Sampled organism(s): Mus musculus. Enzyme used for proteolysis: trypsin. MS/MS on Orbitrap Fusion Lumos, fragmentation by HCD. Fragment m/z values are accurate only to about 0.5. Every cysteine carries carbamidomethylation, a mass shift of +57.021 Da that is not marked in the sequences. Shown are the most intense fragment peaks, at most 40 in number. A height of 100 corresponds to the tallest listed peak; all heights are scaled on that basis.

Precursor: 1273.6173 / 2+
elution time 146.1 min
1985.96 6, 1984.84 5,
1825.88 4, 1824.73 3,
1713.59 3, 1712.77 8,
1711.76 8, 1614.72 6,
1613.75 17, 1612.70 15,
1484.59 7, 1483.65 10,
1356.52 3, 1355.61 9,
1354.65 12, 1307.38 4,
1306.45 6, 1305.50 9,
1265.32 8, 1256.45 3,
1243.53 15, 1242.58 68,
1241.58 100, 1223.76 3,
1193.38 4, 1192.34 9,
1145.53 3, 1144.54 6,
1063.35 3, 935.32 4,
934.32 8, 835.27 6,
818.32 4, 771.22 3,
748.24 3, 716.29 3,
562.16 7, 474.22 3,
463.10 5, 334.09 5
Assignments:
m/z 334.09: b2+
m/z 463.10: b3+
m/z 474.22: y4+
m/z 562.16: b4+
m/z 716.29: y6+
m/z 818.32: b6-NH3+
m/z 835.27: b6+
m/z 934.32: b7+
m/z 935.32: b7+ iso1
m/z 1063.35: b8+
m/z 1144.54: y10+
m/z 1145.53: y10+ iso1
m/z 1192.34: b9+
m/z 1193.38: b9+ iso1
m/z 1241.58: y11+
m/z 1242.58: y11+ iso1
m/z 1305.50: b10+
m/z 1306.45: b10+ iso1
m/z 1354.65: y12+
m/z 1355.61: y12+ iso1
m/z 1483.65: y13+
m/z 1484.59: y13+ iso1
m/z 1612.70: y14+
m/z 1613.75: y14+ iso1
m/z 1711.76: y15+
m/z 1712.77: y15+ iso1
m/z 1984.84: y17+
m/z 1985.96: y17+ iso1
Possible identities:
- WM[Oxidation]EVCLVEELPPTTELEEGLR | high
Modified residues: oxidation on M2
Backbone bonds with an ion: 11 of 20
From protein: Ras GTPase-activating-like protein IQGAP2 (Iqgap2, Q3UQ44)
Residues: 50-70
Protein's organism: Mus musculus
Precursor neutral mass: 2545.220 Da